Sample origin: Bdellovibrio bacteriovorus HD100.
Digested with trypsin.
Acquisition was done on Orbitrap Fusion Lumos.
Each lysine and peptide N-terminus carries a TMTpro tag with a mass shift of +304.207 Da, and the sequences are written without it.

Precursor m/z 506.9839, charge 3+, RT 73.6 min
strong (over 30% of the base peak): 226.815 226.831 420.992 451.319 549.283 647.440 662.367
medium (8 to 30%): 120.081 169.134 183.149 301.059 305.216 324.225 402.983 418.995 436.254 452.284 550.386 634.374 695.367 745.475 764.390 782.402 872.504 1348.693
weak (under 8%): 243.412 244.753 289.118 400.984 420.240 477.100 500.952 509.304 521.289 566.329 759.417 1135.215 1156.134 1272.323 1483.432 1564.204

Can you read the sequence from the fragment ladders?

The neutral mass of the precursor (m/z 506.9839, 3+) is 1517.930 Da.

Take water plus a proton (19.018) as the start and read the y series from the C-terminus:
y1 451.319: +432.301 = K(+304.21)
y2 550.386: +99.067 = V
y3 647.440: +97.054 = P
Delta mass, final y ion to intact peptide (MH+): 871.50 = an open gap

b series from the N-terminal end, starting value H+ (1.007):
b1 420.240: +419.233 = D with the terminal +304.21
b2 549.283: +129.043 = E
b3 662.367: +113.084 = L/I
b4 759.417: +97.050 = P
b5 872.504: +113.087 = L/I
From the end of the b ladder to the whole peptide (MH+, less water): 628.42 = an open gap

So the match is DELPIPVK, and its mass works out to 1517.931 Da. Note that the steps do not separate L from I.

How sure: confident
Fragment ions: 451.32 is y1, 550.39 is y2, 647.44 is y3, 324.23 is y3(2+), 420.24 is b1, 549.28 is b2, 662.37 is b3, 759.42 is b4, 872.50 is b5, 521.29 is a2, 634.37 is a3, 305.22 is cleaved tag